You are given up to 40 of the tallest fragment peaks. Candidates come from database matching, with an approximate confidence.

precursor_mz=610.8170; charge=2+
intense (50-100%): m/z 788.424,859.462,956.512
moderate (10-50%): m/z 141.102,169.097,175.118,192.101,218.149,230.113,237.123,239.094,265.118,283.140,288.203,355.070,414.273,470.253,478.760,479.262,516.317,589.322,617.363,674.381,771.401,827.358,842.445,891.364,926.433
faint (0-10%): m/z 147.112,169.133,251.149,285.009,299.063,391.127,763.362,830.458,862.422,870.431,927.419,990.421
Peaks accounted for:
ion	m/z
y(1)	175.12
y(2)	288.20
y(4)	516.32
y(5)	617.36
y(6)	674.38
y(7)	788.42
y(8)	859.46
y(9)	956.51
y(9)++	478.76
b(2)	265.12
y(7)-NH3	771.40
a(2)	237.12
int PA-CO	141.10
int PA	169.10
int PAN	283.14
y(9)++ isotope	479.26
Peptide call: YTPANGTVELR (0.99)
Modifications: none
Formula: C53H85N15O18
Calculated mass: 1219.6197 Da
Precursor error: -0.2 ppm
Cleavages seen: 8 of 10
Protein match: Aspartate aminotransferase (B9G79_15305, A0A1Z3NBH5)
Protein's organism: Bdellovibrio bacteriovorus
Neutral mass: 1219.619 Da
Order not fixed by the main ion series: Y1-T2, V8-E9

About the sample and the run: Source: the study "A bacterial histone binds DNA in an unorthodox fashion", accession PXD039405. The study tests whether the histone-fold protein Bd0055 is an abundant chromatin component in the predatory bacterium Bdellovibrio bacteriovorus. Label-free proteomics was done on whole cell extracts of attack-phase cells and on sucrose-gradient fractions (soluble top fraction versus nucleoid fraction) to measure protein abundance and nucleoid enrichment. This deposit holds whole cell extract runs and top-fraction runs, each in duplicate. Sample details: organism: Bdellovibrio bacteriovorus; material: cells; extract: whole cell extract; method: Q Exactive, HCD, 120 min gradient. Protease used: trypsin. Method used for fragmentation: HCD.